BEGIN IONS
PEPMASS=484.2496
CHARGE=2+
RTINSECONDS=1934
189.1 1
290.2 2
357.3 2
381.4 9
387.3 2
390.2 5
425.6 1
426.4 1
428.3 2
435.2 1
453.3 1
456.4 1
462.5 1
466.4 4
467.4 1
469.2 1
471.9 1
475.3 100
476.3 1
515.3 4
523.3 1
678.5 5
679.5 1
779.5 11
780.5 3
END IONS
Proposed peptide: GMTYSAPLK
Probability: 0.98
Formula: C43H70N10O13S; Mass error: +0.2 ppm; Explained intensity: 86%; Backbone bonds with an ion: 5 of 8; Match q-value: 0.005
What each peak is:
357.3 y3
428.3 y4
515.3 y5
678.5 y6
779.5 y7
390.2 y7 2+
381.4 y7-H2O 2+
475.3 prec-H2O 2+
679.5 y6 isotope
780.5 y7 isotope

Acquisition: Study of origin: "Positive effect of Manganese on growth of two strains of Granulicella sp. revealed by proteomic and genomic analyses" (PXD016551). The sample was prepared from Granulicella sp. Recorded for this sample: strain: 5B5; genome: CP046444; material: cells (cytosolic protein extract); time: day 4 of growth; medium: PSYL5 medium. enzyme=trypsin. Spectra were acquired by CID fragmentation; the instrument was LTQ Orbitrap Velos. Fragment masses are of low resolution, good to about 0.5 m/z.